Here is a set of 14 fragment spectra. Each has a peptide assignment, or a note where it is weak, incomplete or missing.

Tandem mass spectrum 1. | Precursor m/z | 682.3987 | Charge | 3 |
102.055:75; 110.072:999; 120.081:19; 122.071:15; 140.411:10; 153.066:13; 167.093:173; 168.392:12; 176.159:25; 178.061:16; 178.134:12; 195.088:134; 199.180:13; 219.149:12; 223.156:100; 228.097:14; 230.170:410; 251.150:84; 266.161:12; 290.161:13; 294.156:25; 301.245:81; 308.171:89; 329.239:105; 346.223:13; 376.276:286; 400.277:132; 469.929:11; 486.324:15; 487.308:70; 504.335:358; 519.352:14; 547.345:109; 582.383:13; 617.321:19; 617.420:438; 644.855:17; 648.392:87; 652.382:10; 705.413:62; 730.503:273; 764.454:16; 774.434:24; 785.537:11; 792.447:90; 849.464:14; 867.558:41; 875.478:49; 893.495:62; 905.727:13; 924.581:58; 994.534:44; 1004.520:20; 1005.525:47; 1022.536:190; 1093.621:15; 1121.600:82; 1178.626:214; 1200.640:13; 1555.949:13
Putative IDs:
1. (tmt)-VAFTGSTEVGHLIQK(tmt) (99%)
Explained intensity: 93%
Peak labels: 376.276 (y(1)); 504.335 (y(2)); 617.420 (y(3)); 730.503 (y(4)); 867.558 (y(5)); 924.581 (y(6)); 329.239 (b(1)); 400.277 (b(2)); 547.345 (b(3)); 648.392 (b(4)); 705.413 (b(5)); 792.447 (b(6)); 893.495 (b(7)); 1022.536 (b(8)); 1121.600 (b(9)); 1178.626 (b(10)); 486.324 (y(2)-18); 487.308 (y(2)-17); 774.434 (b(6)-18); 875.478 (b(7)-18); 1004.520 (b(8)-18); 301.245 (a(1)); 519.352 (a(3)); 764.454 (a(6)); 994.534 (a(8)); 167.093 (int GH-28); 195.088 (int GH); 223.156 (int HL-28); 251.150 (int HL); 294.156 (int VGH); 308.171 (int GHL); 102.055 (imm E); 110.072 (imm H); 120.081 (imm F); 230.170 (tag ion)

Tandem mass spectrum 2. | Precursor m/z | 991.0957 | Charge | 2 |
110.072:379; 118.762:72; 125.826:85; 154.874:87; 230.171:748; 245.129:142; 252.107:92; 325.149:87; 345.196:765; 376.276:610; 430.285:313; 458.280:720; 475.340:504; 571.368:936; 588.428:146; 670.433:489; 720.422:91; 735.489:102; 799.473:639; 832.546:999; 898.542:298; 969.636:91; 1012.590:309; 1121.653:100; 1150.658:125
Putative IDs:
1. (tmt)-DILVEVNHPFIVK(tmt) (99%)
Explained intensity: 92%
Peak labels: 376.276 (y(1)); 475.340 (y(2)); 588.428 (y(3)); 735.489 (y(4)); 832.546 (y(5)); 345.196 (b(1)); 458.280 (b(2)); 571.368 (b(3)); 670.433 (b(4)); 799.473 (b(5)); 898.542 (b(6)); 1012.590 (b(7)); 430.285 (a(2)); 245.129 (int PF); 252.107 (int NH); 110.072 (imm H); 230.171 (tag ion)

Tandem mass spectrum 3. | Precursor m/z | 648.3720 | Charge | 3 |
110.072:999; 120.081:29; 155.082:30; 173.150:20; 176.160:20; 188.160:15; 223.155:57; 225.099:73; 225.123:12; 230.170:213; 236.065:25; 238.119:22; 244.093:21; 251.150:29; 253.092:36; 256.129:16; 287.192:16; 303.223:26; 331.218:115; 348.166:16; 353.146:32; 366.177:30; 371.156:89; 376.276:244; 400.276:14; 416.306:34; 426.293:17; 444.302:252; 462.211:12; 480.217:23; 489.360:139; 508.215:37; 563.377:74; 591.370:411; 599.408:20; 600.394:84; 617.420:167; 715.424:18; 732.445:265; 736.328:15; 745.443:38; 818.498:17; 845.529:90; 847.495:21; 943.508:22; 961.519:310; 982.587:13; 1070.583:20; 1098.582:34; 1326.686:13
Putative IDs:
1. (tmt)-TLFPGTDHIDQLK(tmt) (99%)
Explained intensity: 94%
Peak labels: 376.276 (y(1)); 489.360 (y(2)); 617.420 (y(3)); 732.445 (y(4)); 845.529 (y(5)); 982.587 (y(6)); 331.218 (b(1)); 444.302 (b(2)); 591.370 (b(3)); 745.443 (b(5)); 961.519 (b(7)); 1098.582 (b(8)); 1326.686 (b(10)); 599.408 (y(3)-18); 600.394 (y(3)-17); 715.424 (y(4)-17); 426.293 (b(2)-18); 943.508 (b(7)-18); 303.223 (a(1)); 416.306 (a(2)); 563.377 (a(3)); 1070.583 (a(8)); 155.082 (int PG); 223.155 (int HI-28); 225.099 (int DH-28); 238.119 (int PGT-18); 244.093 (int DQ); 251.150 (int HI); 253.092 (int DH); 256.129 (int PGT); 366.177 (int DHI); 371.156 (int PGTD); 508.215 (int PGTDH); 110.072 (imm H); 120.081 (imm F); 230.170 (tag ion)

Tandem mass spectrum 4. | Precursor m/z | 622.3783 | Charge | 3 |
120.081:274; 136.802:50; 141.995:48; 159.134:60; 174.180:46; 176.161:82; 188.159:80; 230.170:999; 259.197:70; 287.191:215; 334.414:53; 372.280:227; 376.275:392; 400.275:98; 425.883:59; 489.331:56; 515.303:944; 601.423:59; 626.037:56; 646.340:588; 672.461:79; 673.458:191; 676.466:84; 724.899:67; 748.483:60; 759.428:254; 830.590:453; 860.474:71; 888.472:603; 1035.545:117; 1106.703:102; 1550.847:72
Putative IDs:
1. (tmt)-GIDMIEFPK(tmt)K(tmt) (99%)
Explained intensity: 83%
Peak labels: 376.275 (y(1)); 830.590 (y(3)); 489.331 (y(4)^2+); 1106.703 (y(5)); 287.191 (b(1)); 400.275 (b(2)); 515.303 (b(3)); 646.340 (b(4)); 759.428 (b(5)); 888.472 (b(6)); 1035.545 (b(7)); 259.197 (a(1)); 372.280 (a(2)); 860.474 (a(6)); 120.081 (imm F); 230.170 (tag ion)

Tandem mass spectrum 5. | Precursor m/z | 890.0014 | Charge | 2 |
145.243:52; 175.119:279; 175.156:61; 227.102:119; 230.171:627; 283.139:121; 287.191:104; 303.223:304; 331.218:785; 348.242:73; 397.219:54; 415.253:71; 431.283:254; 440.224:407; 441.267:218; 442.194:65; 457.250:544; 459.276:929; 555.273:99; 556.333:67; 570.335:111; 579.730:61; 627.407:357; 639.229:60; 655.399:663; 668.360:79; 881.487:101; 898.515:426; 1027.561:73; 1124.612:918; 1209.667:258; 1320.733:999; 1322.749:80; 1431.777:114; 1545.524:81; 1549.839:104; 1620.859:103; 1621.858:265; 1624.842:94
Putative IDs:
1. (tmt)-TQPVPESQLLPGQR (99%)
Explained intensity: 87%
Peak labels: 175.119 (y(1)); 457.250 (y(4)); 570.335 (y(5)); 898.515 (y(8)); 1027.561 (y(9)); 1124.612 (y(10)); 1320.733 (y(12)); 331.218 (b(1)); 459.276 (b(2)); 556.333 (b(3)); 655.399 (b(4)); 881.487 (b(6)); 1209.667 (b(9)); 1322.749 (b(10)); 440.224 (y(4)-17); 1431.777 (y(13)-17); 441.267 (b(2)-18); 303.223 (a(1)); 431.283 (a(2)); 627.407 (a(4)); 227.102 (int PE); 283.139 (int PGQ); 442.194 (int PESQ); 668.360 (int PESQLL); 230.171 (tag ion)

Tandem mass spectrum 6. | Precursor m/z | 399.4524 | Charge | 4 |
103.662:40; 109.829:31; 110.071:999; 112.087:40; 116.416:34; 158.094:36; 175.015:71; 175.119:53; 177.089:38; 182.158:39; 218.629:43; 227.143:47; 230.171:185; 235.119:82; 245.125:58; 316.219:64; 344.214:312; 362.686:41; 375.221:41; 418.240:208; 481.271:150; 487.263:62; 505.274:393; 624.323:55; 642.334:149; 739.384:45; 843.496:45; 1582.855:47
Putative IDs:
1. (tmt)-NHNSSSPHSGVSR (99%)
Explained intensity: 85%
Peak labels: 175.119 (y(1)); 418.240 (y(4)); 505.274 (y(5)); 642.334 (y(6)); 739.384 (y(7)); 344.214 (b(1)); 481.271 (b(2)); 158.094 (y(1)-17); 245.125 (y(2)-17); 487.263 (y(5)-18); 624.323 (y(6)-18); 316.219 (a(1)); 235.119 (int PH); 110.071 (imm H); 112.087 (imm R-17); 230.171 (tag ion)

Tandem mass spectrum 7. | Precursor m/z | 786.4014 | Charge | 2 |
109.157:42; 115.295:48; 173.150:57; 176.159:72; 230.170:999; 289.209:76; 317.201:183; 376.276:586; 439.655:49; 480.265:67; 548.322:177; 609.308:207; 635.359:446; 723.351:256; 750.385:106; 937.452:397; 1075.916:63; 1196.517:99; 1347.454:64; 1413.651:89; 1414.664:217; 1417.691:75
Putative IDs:
1. (tmt)-SYENVDSGDK(tmt) (99%)
Explained intensity: 82%
Peak labels: 376.276 (y(1)); 548.322 (y(3)); 635.359 (y(4)); 750.385 (y(5)); 317.201 (b(1)); 480.265 (b(2)); 609.308 (b(3)); 723.351 (b(4)); 937.452 (b(6)); 1196.517 (b(9)); 289.209 (a(1)); 230.170 (tag ion)

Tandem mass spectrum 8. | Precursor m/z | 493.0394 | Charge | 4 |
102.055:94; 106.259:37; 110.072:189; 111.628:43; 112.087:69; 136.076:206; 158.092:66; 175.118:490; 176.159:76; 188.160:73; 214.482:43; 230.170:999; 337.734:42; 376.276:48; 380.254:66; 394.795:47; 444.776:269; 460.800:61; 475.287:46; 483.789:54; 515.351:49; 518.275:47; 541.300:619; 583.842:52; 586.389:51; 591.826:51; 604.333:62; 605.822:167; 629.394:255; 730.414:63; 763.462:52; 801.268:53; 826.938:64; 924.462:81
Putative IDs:
1. (tmt)-SK(tmt)YEDEINK(tmt)R (75%)
2. something unlisted (25%)
Peak labels: 175.118 (y(1)); 380.254 (y(4)^2+); 444.776 (y(5)^2+); 337.734 (b(2)^2+); 483.789 (b(4)^2+); 541.300 (b(5)^2+); 605.822 (b(6)^2+); 158.092 (y(1)-17); 515.351 (y(2)-17); 629.394 (y(3)-17); 102.055 (imm E); 112.087 (imm R-17); 136.076 (imm Y); 230.170 (tag ion)

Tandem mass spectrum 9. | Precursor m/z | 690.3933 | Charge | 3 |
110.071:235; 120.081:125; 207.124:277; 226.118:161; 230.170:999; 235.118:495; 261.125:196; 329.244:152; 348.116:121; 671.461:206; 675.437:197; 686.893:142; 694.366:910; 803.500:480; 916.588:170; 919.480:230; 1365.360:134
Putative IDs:
1. (tmt)-VYSDPQPHIQWLK(tmt) (90%)
Explained intensity: 82%
Peak labels: 675.437 (y(3)); 803.500 (y(4)); 916.588 (y(5)); 329.244 (b(1)); 694.366 (b(4)); 919.480 (b(6)); 207.124 (int PH-28); 226.118 (int PQ); 235.118 (int PH); 110.071 (imm H); 230.170 (tag ion)

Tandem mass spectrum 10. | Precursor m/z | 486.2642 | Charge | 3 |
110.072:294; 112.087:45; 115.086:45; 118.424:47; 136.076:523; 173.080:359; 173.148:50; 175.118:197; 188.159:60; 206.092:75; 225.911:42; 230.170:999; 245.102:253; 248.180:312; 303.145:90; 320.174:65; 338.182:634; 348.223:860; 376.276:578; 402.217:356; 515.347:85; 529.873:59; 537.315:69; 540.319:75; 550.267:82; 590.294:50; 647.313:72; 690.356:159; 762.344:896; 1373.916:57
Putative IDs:
1. (tmt)-GDTSGDYRK(tmt) (75%)
2. something unlisted (25%)
Peak labels: 376.276 (y(1)); 348.223 (y(3)^2+); 402.217 (b(2)); 590.294 (b(4)); 647.313 (b(5)); 762.344 (b(6)); 515.347 (y(2)-17); 112.087 (imm R-17); 136.076 (imm Y); 230.170 (tag ion)

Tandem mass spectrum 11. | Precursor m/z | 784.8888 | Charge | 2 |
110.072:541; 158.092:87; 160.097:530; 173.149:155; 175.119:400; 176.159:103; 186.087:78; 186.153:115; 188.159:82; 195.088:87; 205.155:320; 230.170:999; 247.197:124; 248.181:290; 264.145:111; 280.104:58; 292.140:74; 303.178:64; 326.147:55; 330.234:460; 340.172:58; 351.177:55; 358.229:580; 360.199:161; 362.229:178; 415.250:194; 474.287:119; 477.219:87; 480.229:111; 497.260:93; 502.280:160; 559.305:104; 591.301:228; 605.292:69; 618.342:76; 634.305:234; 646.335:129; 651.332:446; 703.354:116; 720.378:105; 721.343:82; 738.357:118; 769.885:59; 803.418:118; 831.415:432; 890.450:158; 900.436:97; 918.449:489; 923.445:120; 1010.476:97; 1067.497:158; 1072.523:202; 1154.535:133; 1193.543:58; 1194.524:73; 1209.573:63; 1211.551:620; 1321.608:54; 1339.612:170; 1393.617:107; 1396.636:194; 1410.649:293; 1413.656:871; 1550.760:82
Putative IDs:
1. (tmt)-QGSGSGQSPGHGQR (99%)
Explained intensity: 66%
Peak labels: 175.119 (y(1)); 303.178 (y(2)); 360.199 (y(3)); 497.260 (y(4)); 651.332 (y(6)); 738.357 (y(7)); 923.445 (y(9)); 1010.476 (y(10)); 1067.497 (y(11)); 1154.535 (y(12)); 1211.551 (y(13)); 358.229 (b(1)); 415.250 (b(2)); 502.280 (b(3)); 559.305 (b(4)); 646.335 (b(5)); 703.354 (b(6)); 831.415 (b(7)); 918.449 (b(8)); 1072.523 (b(10)); 1209.573 (b(11)); 605.292 (b(11)^2+); 158.092 (y(1)-17); 480.229 (y(4)-17); 634.305 (y(6)-17); 721.343 (y(7)-17); 1193.543 (y(13)-18); 1194.524 (y(13)-17); 900.436 (b(8)-18); 330.234 (a(1)); 474.287 (a(3)); 618.342 (a(5)); 803.418 (a(7)); 890.450 (a(8)); 186.087 (int GQ); 195.088 (int GH); 292.140 (int PGH); 477.219 (int PGHGQ); 110.072 (imm H); 230.170 (tag ion)

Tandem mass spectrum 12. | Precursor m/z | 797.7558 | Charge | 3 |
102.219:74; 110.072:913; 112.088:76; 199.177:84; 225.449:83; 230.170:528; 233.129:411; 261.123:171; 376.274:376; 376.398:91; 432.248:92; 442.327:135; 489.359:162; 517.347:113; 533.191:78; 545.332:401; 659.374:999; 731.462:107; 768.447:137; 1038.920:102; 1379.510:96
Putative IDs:
1. (tmt)-MALNHPYFNDLDNQIK(tmt) (90%)
Explained intensity: 80%
Peak labels: 376.274 (y(1)); 489.359 (y(2)); 731.462 (y(4)); 432.248 (b(2)); 545.332 (b(3)); 659.374 (b(4)); 233.129 (int PY-28); 261.123 (int PY); 110.072 (imm H); 230.170 (tag ion)

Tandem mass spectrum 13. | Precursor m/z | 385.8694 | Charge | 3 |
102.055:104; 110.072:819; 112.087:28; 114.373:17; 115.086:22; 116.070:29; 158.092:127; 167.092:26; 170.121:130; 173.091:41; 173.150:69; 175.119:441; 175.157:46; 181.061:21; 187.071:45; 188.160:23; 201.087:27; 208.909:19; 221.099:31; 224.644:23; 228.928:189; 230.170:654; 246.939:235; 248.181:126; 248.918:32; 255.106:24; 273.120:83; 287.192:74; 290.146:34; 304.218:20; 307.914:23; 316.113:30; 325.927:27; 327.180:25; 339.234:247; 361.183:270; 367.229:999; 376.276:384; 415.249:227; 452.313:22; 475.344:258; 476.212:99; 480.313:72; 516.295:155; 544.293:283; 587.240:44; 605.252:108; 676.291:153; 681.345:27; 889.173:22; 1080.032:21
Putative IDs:
1. (tmt)-HIAEDADR (98%)
Explained intensity: 63%
Peak labels: 175.119 (y(1)); 290.146 (y(2)); 361.183 (y(3)); 476.212 (y(4)); 605.252 (y(5)); 676.291 (y(6)); 367.229 (b(1)); 480.313 (b(2)); 158.092 (y(1)-17); 273.120 (y(2)-17); 587.240 (y(5)-18); 339.234 (a(1)); 452.313 (a(2)); 173.091 (int AE-28); 187.071 (int DA); 201.087 (int AE); 316.113 (int AED); 102.055 (imm E); 110.072 (imm H); 112.087 (imm R-17); 230.170 (tag ion)

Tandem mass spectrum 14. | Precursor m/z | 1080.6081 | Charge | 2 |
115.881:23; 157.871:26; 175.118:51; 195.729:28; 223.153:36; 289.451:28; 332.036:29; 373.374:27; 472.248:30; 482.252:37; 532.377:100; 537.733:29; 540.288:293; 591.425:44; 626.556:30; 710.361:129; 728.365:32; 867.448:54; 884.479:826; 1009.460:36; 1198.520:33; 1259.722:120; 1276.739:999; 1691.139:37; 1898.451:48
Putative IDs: no reliable match

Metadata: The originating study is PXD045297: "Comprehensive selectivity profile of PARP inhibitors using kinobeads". The material is from Homo sapiens. Protein cleavage by trypsin.